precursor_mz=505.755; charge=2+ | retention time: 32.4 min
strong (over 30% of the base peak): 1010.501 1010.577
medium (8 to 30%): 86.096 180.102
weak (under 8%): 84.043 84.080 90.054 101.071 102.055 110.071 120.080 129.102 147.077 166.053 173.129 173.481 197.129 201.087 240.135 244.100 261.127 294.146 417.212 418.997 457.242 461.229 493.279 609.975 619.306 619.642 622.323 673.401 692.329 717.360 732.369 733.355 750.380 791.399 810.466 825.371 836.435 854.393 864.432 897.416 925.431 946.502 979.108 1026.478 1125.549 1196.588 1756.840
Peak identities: 90.054 y1 | 147.077 y2 | 294.146 y3 | 493.279 y5 | 622.323 y6 | 750.380 y7 | 897.416 y8 | 261.127 b2 | 717.360 b6 | 864.432 b7 | 461.229 b8(2+) | 732.369 y7-18 | 733.355 y7-17 | 197.129 b2-64 | 836.435 a7 | 1010.501 precursor | 457.242 int(QEKA) | 84.043 E-18 immonium | 84.080 K-17 immonium | 86.096 L/I immonium | 101.071 Q immonium | 102.055 E immonium | 120.080 F immonium
Candidate: IM(+15.99)QEKAFGA (prob. 0.99)
Modifications: oxidation on M2 | Theoretical neutral mass: 1009.4903 Da | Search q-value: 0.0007 | Protein: Trifunctional purine biosynthetic protein adenosine-3 (GART, P22102) | Location: 174-182 | Measured neutral mass: 1009.495 Da

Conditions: Sample from Homo sapiens. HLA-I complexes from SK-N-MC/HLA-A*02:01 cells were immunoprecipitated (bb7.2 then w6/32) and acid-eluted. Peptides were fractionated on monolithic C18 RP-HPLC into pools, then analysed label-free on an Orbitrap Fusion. Experimental condition: run type: fraction series; strain: SK-N-MC expressing HLA-A*02:01; material: cells; health: Ewing sarcoma; treatment: untreated; extract: HLA class I peptides (bb7.2 immunoprecipitation); fraction: 5. Sample preparation did not include digestion with a protease. The spectra were recorded on Orbitrap Fusion.